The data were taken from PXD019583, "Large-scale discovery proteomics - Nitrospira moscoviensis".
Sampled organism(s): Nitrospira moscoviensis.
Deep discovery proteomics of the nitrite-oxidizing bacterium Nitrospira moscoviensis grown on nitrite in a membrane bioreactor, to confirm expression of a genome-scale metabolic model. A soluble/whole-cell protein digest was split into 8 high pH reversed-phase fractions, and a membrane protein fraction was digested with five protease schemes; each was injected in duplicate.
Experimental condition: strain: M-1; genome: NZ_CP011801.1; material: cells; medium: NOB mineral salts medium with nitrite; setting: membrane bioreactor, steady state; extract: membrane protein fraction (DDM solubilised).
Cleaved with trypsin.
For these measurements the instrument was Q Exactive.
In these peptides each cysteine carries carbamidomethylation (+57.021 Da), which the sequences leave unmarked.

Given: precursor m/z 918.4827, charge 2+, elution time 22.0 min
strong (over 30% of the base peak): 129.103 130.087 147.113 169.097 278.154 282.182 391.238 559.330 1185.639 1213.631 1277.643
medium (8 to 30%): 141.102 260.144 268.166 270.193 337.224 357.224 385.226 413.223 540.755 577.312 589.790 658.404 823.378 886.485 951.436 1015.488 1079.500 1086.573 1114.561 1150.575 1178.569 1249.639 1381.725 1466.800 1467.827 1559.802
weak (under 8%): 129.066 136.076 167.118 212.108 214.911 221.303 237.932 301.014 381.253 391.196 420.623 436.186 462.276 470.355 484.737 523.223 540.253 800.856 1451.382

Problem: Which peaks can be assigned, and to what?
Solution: {"559.33": "y5", "169.10": "int. PA", "282.18": "int. PAL", "278.15": "y2", "1277.64": "b10", "1213.63": "b10-CH4SO", "129.10": "y1-H2O", "147.11": "y1", "130.09": "y1-NH3", "391.24": "y3", "1249.64": "a10", "1114.56": "b9-CH4SO", "141.10": "int. PA-CO", "385.23": "b3", "589.79": "b9++", "1079.50": "b8", "1178.57": "b9", "951.44": "b7", "658.40": "y6", "413.22": "int. PALM", "886.49": "prec-CH4SO++", "260.14": "y2-H2O", "270.19": "b2", "1150.58": "a9", "357.22": "a3", "823.38": "b6", "1381.73": "b12-CH4SO", "268.17": "int. VPA", "540.25": "b8++", "462.28": "y4", "136.08": "imm. Y", "381.25": "int. VPAL"}

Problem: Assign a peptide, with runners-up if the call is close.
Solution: LRDM[Oxidation]YQQQVVPALMK
P(correct): 0.99
Close rivals: none found

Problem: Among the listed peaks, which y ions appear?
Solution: y1, y2, y3, y4, y5 and y6.

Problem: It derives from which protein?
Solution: Large ribosomal subunit protein uL5 (rplE, A0A0K2G9J7), residues 40 to 54.